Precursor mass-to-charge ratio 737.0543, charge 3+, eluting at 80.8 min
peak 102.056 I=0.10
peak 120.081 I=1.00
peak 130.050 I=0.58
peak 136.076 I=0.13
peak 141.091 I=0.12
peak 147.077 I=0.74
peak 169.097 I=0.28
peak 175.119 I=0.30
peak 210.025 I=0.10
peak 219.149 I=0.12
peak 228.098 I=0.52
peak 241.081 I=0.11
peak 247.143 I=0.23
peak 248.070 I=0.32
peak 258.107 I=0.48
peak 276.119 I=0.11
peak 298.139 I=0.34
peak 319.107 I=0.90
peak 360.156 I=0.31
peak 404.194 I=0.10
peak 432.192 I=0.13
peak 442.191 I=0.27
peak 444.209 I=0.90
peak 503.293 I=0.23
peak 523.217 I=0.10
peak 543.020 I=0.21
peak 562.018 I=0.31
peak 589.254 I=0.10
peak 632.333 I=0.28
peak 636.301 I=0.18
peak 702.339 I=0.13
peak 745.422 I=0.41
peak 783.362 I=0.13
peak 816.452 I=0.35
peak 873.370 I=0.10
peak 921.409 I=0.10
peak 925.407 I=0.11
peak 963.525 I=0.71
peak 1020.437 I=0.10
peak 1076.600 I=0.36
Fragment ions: imm F (120.081); b3 (319.107); y8 (963.525); y6 (745.422); y9 (1076.600); y7 (816.452); b2 (248.070); y1 (175.119); y5 (632.333); internal PTEN (442.191); y4 (503.293); b4 (432.192); imm E (102.056); b8 (873.370); a4 (404.194); b9 (1020.437)
Shortlist: {"SC[Carbamidomethyl]AIPTENFLIFALENTLR": "90%"}
Elemental formula: C99H157N25O30S; Intensity explained: 47%; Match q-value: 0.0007; Protein match: EGF-like domain-containing protein (LRP2, A0ABI8A380); Residues: 2382-2400; Protein's organism: Felis catus; Precursor neutral mass: 2208.141 Da

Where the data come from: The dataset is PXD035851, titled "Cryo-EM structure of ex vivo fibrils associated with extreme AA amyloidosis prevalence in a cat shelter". Organism of origin: Felis catus. The sample: strain: domestic short hair; material: kidney; health: AA amyloidosis with renal failure; setting: animal shelter. Proteins were proteolysed with trypsin. Tandem mass spectra were obtained on Q Exactive by means of HCD fragmentation.